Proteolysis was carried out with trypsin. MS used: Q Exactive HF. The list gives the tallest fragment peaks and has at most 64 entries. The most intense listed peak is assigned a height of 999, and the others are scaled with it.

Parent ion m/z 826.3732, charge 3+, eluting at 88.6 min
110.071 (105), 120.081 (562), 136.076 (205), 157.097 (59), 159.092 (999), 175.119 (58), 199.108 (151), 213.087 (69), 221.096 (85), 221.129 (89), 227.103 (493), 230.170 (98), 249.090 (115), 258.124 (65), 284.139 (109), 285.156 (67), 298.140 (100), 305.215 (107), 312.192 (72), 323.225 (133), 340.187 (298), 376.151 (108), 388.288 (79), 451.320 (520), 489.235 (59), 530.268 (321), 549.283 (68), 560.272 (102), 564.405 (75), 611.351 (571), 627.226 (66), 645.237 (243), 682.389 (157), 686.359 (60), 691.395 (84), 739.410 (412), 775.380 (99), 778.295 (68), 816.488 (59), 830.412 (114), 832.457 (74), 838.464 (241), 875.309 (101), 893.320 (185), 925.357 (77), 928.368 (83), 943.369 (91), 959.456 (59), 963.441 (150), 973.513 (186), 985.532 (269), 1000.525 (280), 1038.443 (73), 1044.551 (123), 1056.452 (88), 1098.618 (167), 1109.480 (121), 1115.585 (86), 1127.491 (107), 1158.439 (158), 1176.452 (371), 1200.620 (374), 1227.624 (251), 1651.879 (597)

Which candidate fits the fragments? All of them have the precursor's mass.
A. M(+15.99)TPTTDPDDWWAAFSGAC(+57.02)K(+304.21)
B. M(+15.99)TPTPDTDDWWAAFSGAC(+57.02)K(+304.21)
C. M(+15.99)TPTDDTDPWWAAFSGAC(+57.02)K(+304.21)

The answer is M(+15.99)TPTDDTDPWWAAFSGAC(+57.02)K(+304.21), option C. How many b and y ions match? 9 for A, 9 for B and 11 for C.

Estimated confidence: 98%
Peak identities: 120.081 = imm F; 159.092 = imm W; 199.108 = int TP; 213.087 = int DP; 221.096 = a2+; 249.090 = b2+; 258.124 = int WA; 284.139 = int PW; 305.215 = cleaved tag; 451.320 = y1+; 611.351 = y2+; 645.237 = int PTDDTD; 682.389 = y3+; 739.410 = y4+; 778.295 = b7+; 875.309 = b8-H2O+; 893.320 = b8+; 973.513 = y6+; 1044.551 = y7+; 1115.585 = y8+; 1158.439 = b10-H2O+; 1176.452 = b10+